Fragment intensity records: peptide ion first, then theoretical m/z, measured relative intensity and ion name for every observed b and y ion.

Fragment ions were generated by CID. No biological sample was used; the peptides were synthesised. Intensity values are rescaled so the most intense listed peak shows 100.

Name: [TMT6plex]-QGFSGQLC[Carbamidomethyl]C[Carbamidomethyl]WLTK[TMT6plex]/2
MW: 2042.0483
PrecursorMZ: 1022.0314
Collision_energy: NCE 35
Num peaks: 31
358.23 27 b1
376.28 54 y1
415.25 22 b2
477.32 68 y2
548.78 3 y6++
562.32 44 b3
590.41 42 y3
605.32 5 y7++
649.35 32 b4
669.35 2 y8++
697.86 2 y9++
706.37 21 b5
741.38 5 y10++
776.49 44 y4
814.91 3 y11++
834.43 100 b6
843.42 3 y12++
936.52 53 y5
947.51 68 b7
1096.55 80 y6
1107.55 31 b8
1209.63 61 y7
1267.58 37 b9
1337.69 17 y8
1394.71 47 y9
1453.66 40 b10
1481.74 54 y10
1566.74 48 b11
1628.81 13 y11
1667.79 40 b12
1685.83 62 y12

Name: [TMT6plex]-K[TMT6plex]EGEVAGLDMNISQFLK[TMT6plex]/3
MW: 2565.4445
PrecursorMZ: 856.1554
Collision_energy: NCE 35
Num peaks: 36
358.74 3 b2++
376.28 18 y1
451.77 8 b4++
489.36 21 y2
501.31 6 b5++
536.82 10 b6++
565.33 15 b7++
621.88 15 b8++
636.43 27 y3
679.39 61 b9++
716.47 2 b2
744.91 17 b10++
747.91 4 y11++
764.49 14 y4
801.93 100 b11++
851.52 6 y5
858.47 1 b12++
901.99 10 b13++
902.53 8 b4
964.60 9 y6
966.02 20 b14++
1001.60 5 b5
1039.55 15 b15++
1072.64 5 b6
1078.65 9 y7
1096.10 27 b16++
1129.66 2 b7
1209.69 13 y8
1242.75 5 b8
1324.71 5 y9
1357.77 4 b9
1488.81 2 b10
1494.82 2 y11
1565.86 2 y12
1602.86 1 b11
1715.94 1 b12

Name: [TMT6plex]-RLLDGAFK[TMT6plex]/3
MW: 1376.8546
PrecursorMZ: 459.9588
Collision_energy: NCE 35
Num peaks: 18
193.64 2 b1++
250.18 1 b2++
262.18 3 y2++
306.72 2 b3++
364.24 100 b4++
376.28 14 y1
386.27 2 b1
392.75 6 b5++
428.27 5 b6++
440.26 1 y6++
501.80 3 b7++
523.34 14 y2
594.38 3 y3
612.44 15 b3
651.40 48 y4
727.47 2 b4
766.43 1 y5
855.52 1 b6

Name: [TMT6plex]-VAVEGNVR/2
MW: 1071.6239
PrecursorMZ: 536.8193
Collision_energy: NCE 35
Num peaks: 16
175.12 17 y1
274.19 5 y2
329.24 42 b1
337.19 3 y6++
372.70 5 y7++
388.23 2 y3
400.28 34 b2
445.25 100 y4
499.34 44 b3
574.29 15 y5
628.39 92 b4
673.36 24 y6
685.41 14 b5
744.40 89 y7
799.45 55 b6
898.52 29 b7

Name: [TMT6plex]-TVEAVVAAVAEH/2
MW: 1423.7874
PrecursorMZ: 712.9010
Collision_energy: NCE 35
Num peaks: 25
285.12 15 y2
331.22 6 b1
356.16 26 y3
398.22 8 y8++
430.29 9 b2
433.74 2 y9++
455.22 28 y4
498.26 9 y10++
526.26 23 y5
547.80 11 y11++
559.33 17 b3
597.30 53 y6
630.37 41 b4
696.37 47 y7
729.43 57 b5
795.44 8 y8
828.50 64 b6
866.47 13 y9
899.54 74 b7
970.58 98 b8
995.52 9 y10
1069.65 87 b9
1094.58 9 y11
1140.68 53 b10
1269.73 100 b11

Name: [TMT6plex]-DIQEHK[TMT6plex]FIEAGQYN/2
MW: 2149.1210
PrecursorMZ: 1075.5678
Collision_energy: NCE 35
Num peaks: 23
345.20 11 b1
458.28 7 b2
552.24 1 y5
586.34 10 b3
678.89 29 b7++
681.28 2 y6
715.38 25 b4
718.38 2 y10++
735.43 44 b8++
794.37 2 y7
799.95 100 b9++
846.93 2 y12++
852.44 12 b5
903.47 6 y13++
928.01 77 b12++
941.44 3 y8
1209.70 11 b6
1298.69 6 y9
1356.77 5 b7
1435.75 5 y10
1469.85 8 b8
1598.89 2 b9
1805.94 2 y13

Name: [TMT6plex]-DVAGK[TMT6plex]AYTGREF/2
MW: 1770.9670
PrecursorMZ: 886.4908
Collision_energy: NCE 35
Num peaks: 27
345.20 11 b1
444.27 5 b2
500.81 1 b6++
508.25 2 y4
515.30 4 b3
572.32 1 b4
582.34 3 b7++
600.83 1 y8++
609.30 4 y5
629.34 3 y9++
632.87 4 b8++
661.38 2 b9++
664.86 3 y10++
714.40 100 y11++
739.43 11 b10++
772.36 9 y6
803.95 29 b11++
843.40 7 y7
929.58 5 b5
1000.62 5 b6
1163.68 4 b7
1200.66 2 y8
1257.68 7 y9
1264.73 2 b8
1321.75 1 b9
1328.72 8 y10
1427.78 7 y11

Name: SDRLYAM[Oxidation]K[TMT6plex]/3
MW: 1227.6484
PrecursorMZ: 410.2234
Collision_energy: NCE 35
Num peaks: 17
203.07 5 b2
262.16 56 y2++
297.68 87 y3++
318.16 10 b5++
353.68 21 b6++
359.17 5 b3
376.28 100 y1
379.21 20 y4++
427.20 31 b7++
435.75 3 y5++
472.25 16 b4
513.80 39 y6++
523.31 44 y2
571.32 10 y7++
594.35 18 y3
635.31 48 b5
706.35 43 b6

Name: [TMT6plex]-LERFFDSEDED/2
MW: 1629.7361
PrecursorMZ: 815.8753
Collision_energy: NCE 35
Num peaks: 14
461.77 2 b5++
472.30 3 b2
519.28 35 b6++
562.80 2 b7++
627.32 9 b8++
628.40 2 b3
684.84 100 b9++
709.22 1 y6
749.36 20 b10++
775.47 3 b4
922.53 2 b5
1037.56 4 b6
1159.45 2 y9
1288.50 1 y10

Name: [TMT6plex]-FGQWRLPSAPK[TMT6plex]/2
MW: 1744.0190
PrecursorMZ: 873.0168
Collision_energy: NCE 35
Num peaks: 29
376.28 16 y1
377.24 9 b1
434.26 5 b2
452.75 1 b5++
473.33 100 y2
499.32 2 y7++
509.30 2 b6++
544.37 13 y3
557.82 1 b7++
562.32 16 b3
592.36 4 y8++
601.34 8 b8++
631.40 6 y4
636.86 8 b9++
656.39 4 y9++
684.90 17 y10++
728.45 70 y5
748.40 12 b4
841.53 52 y6
904.50 31 b5
997.64 9 y7
1017.58 27 b6
1114.64 1 b7
1183.71 16 y8
1201.67 14 b8
1272.71 77 b9
1311.77 4 y9
1368.79 21 y10
1369.76 15 b10

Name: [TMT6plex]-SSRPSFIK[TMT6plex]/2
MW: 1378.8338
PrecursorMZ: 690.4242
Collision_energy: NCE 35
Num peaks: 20
317.20 6 b1
372.71 1 b5++
376.28 42 y1
404.23 4 b2
410.76 2 y5++
446.25 3 b6++
488.81 10 y6++
489.36 16 y2
502.79 5 b7++
532.33 12 y7++
560.34 45 b3
636.43 12 y3
657.39 8 b4
723.46 3 y4
744.42 4 b5
820.51 100 y5
891.49 6 b6
976.61 17 y6
1004.57 19 b7
1063.65 2 y7

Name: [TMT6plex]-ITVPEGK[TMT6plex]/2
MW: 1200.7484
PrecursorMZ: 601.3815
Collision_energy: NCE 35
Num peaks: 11
330.20 1 y4++
343.25 18 b1
376.28 2 y1
433.30 24 y2
444.30 27 b2
543.37 48 b3
562.34 3 y3
659.39 100 y4
758.46 13 y5
769.47 12 b5
859.51 36 y6

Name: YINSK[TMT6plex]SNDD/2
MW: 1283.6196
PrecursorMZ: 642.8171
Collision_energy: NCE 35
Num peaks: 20
249.07 41 y2
277.15 18 b2
363.11 8 y3
391.20 14 b3
404.21 2 y5++
418.25 6 b5++
447.72 2 y6++
450.15 42 y4
461.76 6 b6++
478.23 9 b4
504.74 70 y7++
518.78 27 b7++
561.29 13 y8++
576.30 100 b8++
807.40 21 y5
835.49 88 b5
894.44 32 y6
922.52 21 b6
1008.48 65 y7
1036.56 4 b7